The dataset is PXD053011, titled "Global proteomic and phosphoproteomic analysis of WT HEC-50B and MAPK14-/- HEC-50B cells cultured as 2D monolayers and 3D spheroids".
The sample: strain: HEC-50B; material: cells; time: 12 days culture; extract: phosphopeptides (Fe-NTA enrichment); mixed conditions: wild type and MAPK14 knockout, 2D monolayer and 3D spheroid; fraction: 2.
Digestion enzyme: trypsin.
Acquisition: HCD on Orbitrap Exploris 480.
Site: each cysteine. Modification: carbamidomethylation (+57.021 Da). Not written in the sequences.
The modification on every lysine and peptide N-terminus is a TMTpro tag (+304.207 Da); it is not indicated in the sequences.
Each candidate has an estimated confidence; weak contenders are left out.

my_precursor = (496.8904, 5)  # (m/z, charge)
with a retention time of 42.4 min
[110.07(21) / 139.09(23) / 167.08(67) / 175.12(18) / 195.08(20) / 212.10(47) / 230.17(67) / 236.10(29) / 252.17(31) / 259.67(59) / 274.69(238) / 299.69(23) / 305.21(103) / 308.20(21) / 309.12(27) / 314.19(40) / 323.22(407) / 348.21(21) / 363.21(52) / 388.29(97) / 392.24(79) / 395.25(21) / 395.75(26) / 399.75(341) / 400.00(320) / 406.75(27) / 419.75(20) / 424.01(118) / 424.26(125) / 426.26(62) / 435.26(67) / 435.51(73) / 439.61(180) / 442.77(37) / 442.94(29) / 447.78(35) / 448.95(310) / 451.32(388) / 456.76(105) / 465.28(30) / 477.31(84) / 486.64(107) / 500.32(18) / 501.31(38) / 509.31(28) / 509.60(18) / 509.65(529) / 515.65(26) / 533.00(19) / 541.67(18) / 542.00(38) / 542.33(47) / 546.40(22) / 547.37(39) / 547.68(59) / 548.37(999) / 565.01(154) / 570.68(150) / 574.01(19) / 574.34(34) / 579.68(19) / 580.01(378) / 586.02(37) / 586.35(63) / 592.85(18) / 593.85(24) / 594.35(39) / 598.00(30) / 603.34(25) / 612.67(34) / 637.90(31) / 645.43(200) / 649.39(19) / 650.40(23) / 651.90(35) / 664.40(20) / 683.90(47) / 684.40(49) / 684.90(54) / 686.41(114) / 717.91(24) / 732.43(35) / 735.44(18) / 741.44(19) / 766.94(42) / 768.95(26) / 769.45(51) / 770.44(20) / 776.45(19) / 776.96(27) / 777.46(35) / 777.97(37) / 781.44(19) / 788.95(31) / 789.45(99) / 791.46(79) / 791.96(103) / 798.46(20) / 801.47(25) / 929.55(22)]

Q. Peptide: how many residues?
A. The peptide is 14 residues long.

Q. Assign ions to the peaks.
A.
- 259.67: b2++
- 274.69: y2++
- 299.69: b3-NH3++
- 305.21: tag ion
- 308.20: b3++
- 323.22: y3++
- 348.21: b4-NH3++
- 392.24: b5++
- 448.95: b7+++
- 451.32: y1
- 456.76: b6++
- 486.64: b8+++
- 501.31: b2-NH3
- 548.37: y2
- 612.67: b11+++
- 645.43: y3
- 664.40: b7-NH3++

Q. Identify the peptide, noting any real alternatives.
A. GRPPAEKLS[Phospho]PNPPK
Certainty: secure
Other possibilities: none

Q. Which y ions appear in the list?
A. y1, y2 and y3.